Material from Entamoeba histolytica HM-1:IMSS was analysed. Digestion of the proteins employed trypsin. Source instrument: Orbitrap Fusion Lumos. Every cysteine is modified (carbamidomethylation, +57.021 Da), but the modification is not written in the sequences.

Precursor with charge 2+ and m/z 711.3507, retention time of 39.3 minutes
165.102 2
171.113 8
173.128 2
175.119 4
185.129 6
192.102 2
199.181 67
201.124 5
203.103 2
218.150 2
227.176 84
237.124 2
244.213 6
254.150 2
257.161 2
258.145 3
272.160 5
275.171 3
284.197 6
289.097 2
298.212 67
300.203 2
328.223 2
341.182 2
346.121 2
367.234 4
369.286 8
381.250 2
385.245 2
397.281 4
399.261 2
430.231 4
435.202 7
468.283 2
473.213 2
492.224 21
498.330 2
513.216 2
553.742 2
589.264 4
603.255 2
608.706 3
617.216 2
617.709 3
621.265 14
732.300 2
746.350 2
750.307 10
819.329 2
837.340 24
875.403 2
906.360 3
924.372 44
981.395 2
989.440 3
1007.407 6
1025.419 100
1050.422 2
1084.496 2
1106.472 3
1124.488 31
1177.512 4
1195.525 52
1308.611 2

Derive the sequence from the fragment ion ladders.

Precursor record: m/z 711.3507 | charge 2+ | neutral mass 1420.687 Da.

y series read C-terminus first; origin at water plus a proton (19.018):
y2 275.171: +256.153 = a gap that fits K + Q (order open)
y3 435.202: +160.031 = C(+57.02)
y4 492.224: +57.022 = G
y5 621.265: +129.041 = E
y6 750.307: +129.042 = E
y7 837.340: +87.033 = S
y8 924.372: +87.032 = S
y9 1025.419: +101.047 = T
y10 1124.488: +99.069 = V
y11 1195.525: +71.037 = A
y12 1308.611: +113.086 = L/I
How far from the last y ion to MH+? 113.08 = L/I

With a proton (1.007) as the starting point, the b ladder from the N-terminus reads:
b2 227.176: +226.169 = a mass that would fit L/I + L/I
b3 298.212: +71.036 = A
b4 397.281: +99.069 = V
b5 498.330: +101.049 = T

Partial sequence: LLAVTSSEEGC[gap 256.153]. L is written for L/I.

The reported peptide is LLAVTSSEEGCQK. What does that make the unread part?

Gap 256.153 -> QK (256.154)
Peptide mass: 1420.687 Da (calculated).

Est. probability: 99%
Marked peaks:
| m/z | ion |
|---|---|
| 275.171 | y2 |
| 435.202 | y3 |
| 492.224 | y4 |
| 621.265 | y5 |
| 750.307 | y6 |
| 837.340 | y7 |
| 924.372 | y8 |
| 1025.419 | y9 |
| 513.216 | y9²⁺ |
| 1124.488 | y10 |
| 1195.525 | y11 |
| 1308.611 | y12 |
| 227.176 | b2 |
| 298.212 | b3 |
| 397.281 | b4 |
| 498.330 | b5 |
| 257.161 | y2-H2O |
| 258.145 | y2-NH3 |
| 603.255 | y5-H2O |
| 732.300 | y6-H2O |
| 819.329 | y7-H2O |
| 906.360 | y8-H2O |
| 1007.407 | y9-H2O |
| 1106.472 | y10-H2O |
| 553.742 | y10-H2O²⁺ |
| 1177.512 | y11-H2O |
| 589.264 | y11-H2O²⁺ |
| 199.181 | a2 |
| 369.286 | a4 |
| 171.113 | int AV |
| 173.128 | int VT-CO |
| 185.129 | int LA |
| 201.124 | int VT |
| 254.150 | int AVT-H2O |
| 272.160 | int AVT |
| 284.197 | int LAV |
| 289.097 | int CQ |
| 385.245 | int LAVT |